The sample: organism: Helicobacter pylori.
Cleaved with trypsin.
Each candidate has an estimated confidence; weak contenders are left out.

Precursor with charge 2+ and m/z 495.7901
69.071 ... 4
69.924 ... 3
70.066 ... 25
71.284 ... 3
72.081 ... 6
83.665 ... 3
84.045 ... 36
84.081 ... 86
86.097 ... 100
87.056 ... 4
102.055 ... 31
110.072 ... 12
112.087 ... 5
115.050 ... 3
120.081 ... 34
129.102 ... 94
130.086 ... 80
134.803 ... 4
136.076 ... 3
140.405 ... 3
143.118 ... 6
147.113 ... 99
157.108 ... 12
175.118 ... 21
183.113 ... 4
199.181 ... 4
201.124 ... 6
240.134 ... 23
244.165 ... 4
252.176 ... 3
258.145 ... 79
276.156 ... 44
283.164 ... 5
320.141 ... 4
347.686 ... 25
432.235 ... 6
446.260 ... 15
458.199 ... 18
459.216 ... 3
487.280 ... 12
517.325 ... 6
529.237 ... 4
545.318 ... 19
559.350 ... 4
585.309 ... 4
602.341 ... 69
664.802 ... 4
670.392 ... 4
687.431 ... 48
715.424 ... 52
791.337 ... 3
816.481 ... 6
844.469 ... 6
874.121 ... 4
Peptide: RQFIGIEK
Confidence: firm
Competing matches: none close
Formula: C45H75N13O12
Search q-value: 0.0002
Measured neutral mass: 989.566 Da
Residues whose order the peaks leave open: R1-F3
Fragment assignments: imm(L/I) = 86.097, y1 = 147.113, y1-H2O = 129.102, imm(K-NH3) = 84.081, y1-NH3 = 130.086, y2-H2O = 258.145, b5 = 602.341, b6 = 715.424, a6 = 687.431, y2 = 276.156, imm(E-H2O) = 84.045, imm(F) = 120.081, imm(E) = 102.055, b4 = 545.318, y4 = 446.260, precursor-NH3++ = 487.280, b3 = 432.235, a4 = 517.325, b7 = 844.469, imm(R-NH3) = 112.087, b5-NH3 = 585.309, y5 = 559.350